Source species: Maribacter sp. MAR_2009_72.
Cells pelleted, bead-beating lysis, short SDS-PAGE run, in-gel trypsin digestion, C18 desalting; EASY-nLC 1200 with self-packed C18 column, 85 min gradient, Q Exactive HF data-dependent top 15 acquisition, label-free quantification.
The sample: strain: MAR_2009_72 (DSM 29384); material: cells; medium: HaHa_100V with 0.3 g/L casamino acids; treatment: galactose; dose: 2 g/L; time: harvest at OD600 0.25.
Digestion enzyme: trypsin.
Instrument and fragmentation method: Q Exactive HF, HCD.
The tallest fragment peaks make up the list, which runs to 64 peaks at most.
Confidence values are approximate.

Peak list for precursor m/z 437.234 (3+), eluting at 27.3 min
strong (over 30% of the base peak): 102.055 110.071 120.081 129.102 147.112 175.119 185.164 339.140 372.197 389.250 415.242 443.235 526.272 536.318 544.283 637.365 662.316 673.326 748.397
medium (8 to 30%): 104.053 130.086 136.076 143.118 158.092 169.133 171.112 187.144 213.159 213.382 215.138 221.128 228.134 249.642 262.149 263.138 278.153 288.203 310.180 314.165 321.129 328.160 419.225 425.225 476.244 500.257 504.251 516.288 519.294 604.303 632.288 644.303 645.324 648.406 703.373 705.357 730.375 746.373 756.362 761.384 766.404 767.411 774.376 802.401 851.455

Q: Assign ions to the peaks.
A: 175.119 -> y1 +R; 288.203 -> y2 +I; 389.250 -> y3 +T; 536.318 -> y4 +F; 637.365 -> y5 +T; 766.404 -> y6 +E; 158.092 -> b3++ +RGT; 372.197 -> b4 +G; 443.235 -> b5 +A; 544.283 -> b6 +T; 673.326 -> b7 +E; 774.376 -> b8 +T; 519.294 -> y4-NH3; 310.180 -> y5-H2O++; 748.397 -> y6-H2O; 425.225 -> b5-H2O; 526.272 -> b6-H2O; 328.160 -> b7-H2O++; 756.362 -> b8-H2O; 415.242 -> a5; 516.288 -> a6; 746.373 -> a8; 187.144 -> int(TI-CO); 215.138 -> int(TI); 102.055 -> imm(E); 120.081 -> imm(F)

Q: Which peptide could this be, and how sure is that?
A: RGTGATETFTIR
Assignment confidence: confident

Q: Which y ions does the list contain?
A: y1, y2, y3, y4, y5 and y6.

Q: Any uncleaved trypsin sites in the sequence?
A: After R1; 1 in total.